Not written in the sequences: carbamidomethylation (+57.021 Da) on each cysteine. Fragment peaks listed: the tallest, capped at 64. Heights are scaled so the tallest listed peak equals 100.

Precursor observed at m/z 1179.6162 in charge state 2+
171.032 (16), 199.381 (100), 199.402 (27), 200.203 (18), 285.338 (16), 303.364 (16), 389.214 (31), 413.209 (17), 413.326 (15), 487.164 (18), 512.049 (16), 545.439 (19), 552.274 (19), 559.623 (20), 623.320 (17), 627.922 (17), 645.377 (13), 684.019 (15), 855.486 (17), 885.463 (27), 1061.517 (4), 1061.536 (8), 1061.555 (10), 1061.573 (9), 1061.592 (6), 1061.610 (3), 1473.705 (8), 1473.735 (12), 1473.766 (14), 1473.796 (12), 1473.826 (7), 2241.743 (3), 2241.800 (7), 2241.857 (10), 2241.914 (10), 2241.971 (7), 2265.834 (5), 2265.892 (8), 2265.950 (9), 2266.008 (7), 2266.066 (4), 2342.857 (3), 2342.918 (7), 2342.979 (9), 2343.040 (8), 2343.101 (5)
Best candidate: KGTLEDQIVQANPVLEAYGNAK, 0.60
Precursor neutral mass: 2357.218 Da
Fragment matches:
389.214 → y4
552.274 → y5
623.320 → y6
885.463 → b8
1061.555 → y10
1473.766 → y14

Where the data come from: Species: Schistosoma mansoni. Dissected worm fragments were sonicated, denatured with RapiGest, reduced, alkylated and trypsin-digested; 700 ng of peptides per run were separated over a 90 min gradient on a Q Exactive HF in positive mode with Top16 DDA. Digested with trypsin. MS used: Q Exactive HF.